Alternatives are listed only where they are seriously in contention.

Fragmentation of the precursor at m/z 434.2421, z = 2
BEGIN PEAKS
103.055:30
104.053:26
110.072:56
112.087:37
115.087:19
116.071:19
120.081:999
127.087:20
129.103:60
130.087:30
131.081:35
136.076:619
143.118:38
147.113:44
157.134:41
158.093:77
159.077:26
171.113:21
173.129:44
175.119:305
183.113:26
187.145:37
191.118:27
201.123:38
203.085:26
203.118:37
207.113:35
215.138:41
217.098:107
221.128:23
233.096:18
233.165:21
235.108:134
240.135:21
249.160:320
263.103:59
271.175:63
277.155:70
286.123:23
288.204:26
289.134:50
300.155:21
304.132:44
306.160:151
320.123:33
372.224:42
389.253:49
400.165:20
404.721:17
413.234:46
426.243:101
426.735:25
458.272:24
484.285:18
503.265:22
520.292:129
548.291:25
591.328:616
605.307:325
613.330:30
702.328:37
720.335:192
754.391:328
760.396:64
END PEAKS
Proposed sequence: IYAMTLR
Posterior probability: 0.99
Not ruled out: none
Mods: none
Explained intensity: 51%
Organism: Drosophila melanogaster
Neutral mass: 866.470 Da
Peak identities: {"immonium M": 104.053, "immonium R-NH3": 112.087, "immonium Y": 136.076, "y1-NH3": 158.093, "y1": 175.119, "int. TL-CO": 187.145, "int. AM": 203.085, "int. YA-CO": 207.113, "int. TL": 215.138, "int. MT": 233.096, "int. YA": 235.108, "a2": 249.160, "y2-NH3": 271.175, "b2": 277.155, "int. AMT-H2O": 286.123, "y2": 288.204, "int. AMT": 304.132, "y3-NH3": 372.224, "y3": 389.253, "y4-NH3": 503.265, "y4": 520.292, "y5": 591.328, "y6": 754.391}

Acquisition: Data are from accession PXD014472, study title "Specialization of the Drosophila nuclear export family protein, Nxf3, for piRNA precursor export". The sample analysed here came from Drosophila melanogaster. Recorded for this sample: strain: w1118; material: ovary; genotype: wild type (control); time: 3-5 days old; treatment: Nxf3 immunoprecipitation; extract: anti-Nxf3 immunoprecipitate, on-bead trypsin digest. The digestion used trypsin. Measured on Q Exactive HF (HCD).